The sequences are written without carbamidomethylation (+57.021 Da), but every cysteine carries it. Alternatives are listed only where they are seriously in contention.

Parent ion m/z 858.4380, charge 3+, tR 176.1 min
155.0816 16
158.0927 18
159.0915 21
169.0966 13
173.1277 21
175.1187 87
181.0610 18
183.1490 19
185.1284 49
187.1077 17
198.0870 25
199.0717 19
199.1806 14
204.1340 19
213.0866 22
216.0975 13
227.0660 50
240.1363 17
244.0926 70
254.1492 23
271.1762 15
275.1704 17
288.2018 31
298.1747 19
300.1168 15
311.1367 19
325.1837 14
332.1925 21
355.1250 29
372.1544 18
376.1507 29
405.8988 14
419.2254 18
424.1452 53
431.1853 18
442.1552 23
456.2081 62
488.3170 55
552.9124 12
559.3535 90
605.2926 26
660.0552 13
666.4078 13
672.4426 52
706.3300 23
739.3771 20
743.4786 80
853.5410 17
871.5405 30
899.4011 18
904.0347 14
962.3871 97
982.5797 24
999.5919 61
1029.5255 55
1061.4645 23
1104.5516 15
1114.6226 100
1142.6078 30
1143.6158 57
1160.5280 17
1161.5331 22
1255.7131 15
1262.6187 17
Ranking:
1) YPDMPTAADVVN(+0.98)ALDQQALASILR 0.55
2) YPDMPTAADVVNALDQQALASILR with an M+1 precursor 0.45
A deamidated peptide is hard to tell from a heavier isotope of the unmodified one.
Source protein: 12S rRNA N(4)-cytidine methyltransferase METTL15 (METTL15, A6NJ78) | Location: 201-224 | Observed mass: 2572.292 Da
Fragment assignments, taking the likeliest candidate:
175.12  y1
288.20  y2
488.32  y4
559.35  y5
672.44  y6
743.48  y7
871.54  y8
999.59  y9
1114.62  y10
376.15  b3
962.39  b9
1061.46  b10
1160.53  b11
158.09  y1-NH3
271.18  y2-NH3
853.54  y8-H2O
982.58  y9-NH3
185.13  AL internal
213.09  PD internal
216.10  DQ-CO internal
244.09  DQ internal
456.21  PTAAD internal
1161.53  b11 13C

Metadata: Sampled organism(s): Homo sapiens. Cleavage enzyme: trypsin. Which fragmentation method? HCD.